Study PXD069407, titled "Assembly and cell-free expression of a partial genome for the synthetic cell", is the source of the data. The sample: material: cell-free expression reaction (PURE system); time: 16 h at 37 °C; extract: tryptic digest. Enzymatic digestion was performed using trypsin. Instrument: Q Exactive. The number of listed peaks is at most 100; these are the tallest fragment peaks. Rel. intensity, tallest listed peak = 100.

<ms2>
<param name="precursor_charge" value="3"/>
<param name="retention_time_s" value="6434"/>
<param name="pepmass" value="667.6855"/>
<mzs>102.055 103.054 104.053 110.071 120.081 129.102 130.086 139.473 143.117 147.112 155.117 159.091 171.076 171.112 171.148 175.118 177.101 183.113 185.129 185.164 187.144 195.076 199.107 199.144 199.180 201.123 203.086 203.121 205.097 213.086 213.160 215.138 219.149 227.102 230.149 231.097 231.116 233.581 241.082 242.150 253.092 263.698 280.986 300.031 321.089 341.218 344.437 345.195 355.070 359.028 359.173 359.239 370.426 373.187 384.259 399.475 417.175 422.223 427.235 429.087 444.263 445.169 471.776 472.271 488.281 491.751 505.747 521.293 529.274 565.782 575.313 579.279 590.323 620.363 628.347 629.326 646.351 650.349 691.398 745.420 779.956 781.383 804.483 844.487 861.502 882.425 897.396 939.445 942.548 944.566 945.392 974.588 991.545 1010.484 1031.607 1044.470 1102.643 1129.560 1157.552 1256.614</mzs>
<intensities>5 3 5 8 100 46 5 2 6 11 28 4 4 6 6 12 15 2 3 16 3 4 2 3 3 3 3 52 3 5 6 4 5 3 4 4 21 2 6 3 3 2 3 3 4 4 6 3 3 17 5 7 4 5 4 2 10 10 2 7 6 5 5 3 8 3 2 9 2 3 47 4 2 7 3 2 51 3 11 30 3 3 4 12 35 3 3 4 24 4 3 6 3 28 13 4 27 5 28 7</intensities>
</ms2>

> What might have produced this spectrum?
LVWNHMTGAFVVASELAR
Estimated confidence: 0.99

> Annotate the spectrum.
| m/z | ion |
|---|---|
| 102.055 | E immonium |
| 104.053 | M immonium |
| 110.071 | H immonium |
| 120.081 | F immonium |
| 143.117 | internal-VA-CO |
| 159.091 | W immonium |
| 171.112 | internal-VA |
| 171.148 | internal-VV-CO |
| 175.118 | y1 |
| 185.129 | internal-LA |
| 185.164 | a2 |
| 199.144 | internal-VV |
| 213.160 | b2 |
| 359.239 | y3 |
| 488.281 | y4 |
| 505.747 | b9++ |
| 575.313 | y5 |
| 579.279 | b10++ |
| 628.347 | y6-H2O |
| 629.326 | y6-NH3 |
| 646.351 | y6 |
| 745.420 | y7 |
| 781.383 | b6 |
| 844.487 | y8 |
| 882.425 | b7 |
| 939.445 | b8 |
| 991.545 | y9 |
| 1010.484 | b9 |
| 1129.560 | a10 |
| 1157.552 | b10 |
| 1256.614 | b11 |
Further peaks fit a co-eluting peptide: VMAGLGIAVVSTSK, charge 2, m/z 666.88; its peaks: y1 147.112, b2 231.116, b4 359.173, y4 422.223, y5 521.293, y6 620.363, y7 691.398, y8 804.483, y9 861.502, y10 974.588, y11 1031.607, y12 1102.643